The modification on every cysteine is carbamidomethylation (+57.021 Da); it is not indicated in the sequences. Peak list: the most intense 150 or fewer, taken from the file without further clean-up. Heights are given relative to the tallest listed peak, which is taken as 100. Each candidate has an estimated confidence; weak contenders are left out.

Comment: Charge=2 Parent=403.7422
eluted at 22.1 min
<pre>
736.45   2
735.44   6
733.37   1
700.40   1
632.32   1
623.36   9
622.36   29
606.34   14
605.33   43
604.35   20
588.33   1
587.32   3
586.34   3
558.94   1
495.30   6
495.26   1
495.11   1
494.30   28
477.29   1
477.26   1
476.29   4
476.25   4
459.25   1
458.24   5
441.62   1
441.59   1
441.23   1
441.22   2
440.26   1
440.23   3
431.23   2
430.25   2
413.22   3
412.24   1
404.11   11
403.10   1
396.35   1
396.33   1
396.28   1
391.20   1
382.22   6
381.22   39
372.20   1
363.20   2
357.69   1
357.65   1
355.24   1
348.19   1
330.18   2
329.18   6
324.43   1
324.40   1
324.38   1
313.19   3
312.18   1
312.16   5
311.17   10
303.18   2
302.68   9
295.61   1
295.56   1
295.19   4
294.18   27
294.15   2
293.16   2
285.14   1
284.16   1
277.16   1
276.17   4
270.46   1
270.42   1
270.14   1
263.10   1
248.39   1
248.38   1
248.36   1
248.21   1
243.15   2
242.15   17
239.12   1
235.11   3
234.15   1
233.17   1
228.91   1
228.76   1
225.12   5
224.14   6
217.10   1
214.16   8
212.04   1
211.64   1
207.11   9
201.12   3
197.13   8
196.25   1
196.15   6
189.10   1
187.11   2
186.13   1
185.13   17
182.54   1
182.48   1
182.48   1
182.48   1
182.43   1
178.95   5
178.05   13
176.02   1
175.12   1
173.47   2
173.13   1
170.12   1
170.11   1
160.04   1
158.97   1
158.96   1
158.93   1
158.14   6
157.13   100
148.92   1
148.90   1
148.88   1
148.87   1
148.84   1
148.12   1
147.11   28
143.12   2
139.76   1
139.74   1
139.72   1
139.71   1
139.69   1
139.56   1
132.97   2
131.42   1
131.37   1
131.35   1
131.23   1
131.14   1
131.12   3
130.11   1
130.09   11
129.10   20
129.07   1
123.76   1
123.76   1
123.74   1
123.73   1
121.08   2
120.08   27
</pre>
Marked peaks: y1 +K (147.11) | y2 +F (294.18) | y3 +S (381.22) | y4 +L (494.30) | y5 +Q (622.36) | y6 +L (735.44) | b2 +AL (185.13) | b3 +Q (313.19) | y1-H2O (129.10) | y1-NH3 (130.09) | y2-H2O (276.17) | y2-NH3 (277.16) | y3-H2O (363.20) | y4-H2O (476.29) | y5-H2O (604.35) | y5-NH3 (605.33) | y5-H2O(2+) (302.68) | a2 (157.13) | int(LS-CO) (173.13) | int(LS) (201.12) | int(SF-CO) (207.11) | int(LQ-CO) (214.16) | int(SF-H2O) (217.10) | int(SF) (235.11) | int(LQ) (242.15) | int(QLS-H2O) (311.17) | int(QLS) (329.18) | int(LQL) (355.24) | int(QLSF) (476.25) | imm(F) (120.08) | imm(F) M+1 (121.08) | y1-H2O M+1 (130.11) | y1 M+1 (148.12) | a2 M+1 (158.14) | b2 M+1 (186.13) | int(LQ) M+1 (243.15) | y2 M+1 (295.19) | y5-H2O(2+) M+1 (303.18) | int(QLS-H2O) M+1 (312.18) | y3 M+1 (382.22) | int(QLSF) M+1 (477.26) | y4-H2O M+1 (477.29) | y4 M+1 (495.30) | y5-NH3 M+1 (606.34) | y5 M+1 (623.36) | y6 M+1 (736.45)
Sequence: ALQLSFK [confident, 99%]
PTMs: none | Chemical formula: C38H63N9O10 | Calculated monoisotopic mass: 805.4698 Da | Mass error: +0.1 ppm | Bonds covered: 6 of 6 | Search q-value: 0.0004 | Residues whose order the peaks leave open: none

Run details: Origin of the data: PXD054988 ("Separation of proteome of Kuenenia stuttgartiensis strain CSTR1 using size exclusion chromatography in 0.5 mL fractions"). The sample was sourced from Candidatus Kuenenia stuttgartensis. Experimental condition: run type: fraction series; strain: CSTR1; material: cell extract; extract: size exclusion fraction F18 (0.5 mL); fraction: F18. Proteolytic enzyme: trypsin. The mass spectrometer used was Orbitrap Fusion, with HCD as the fragmentation method.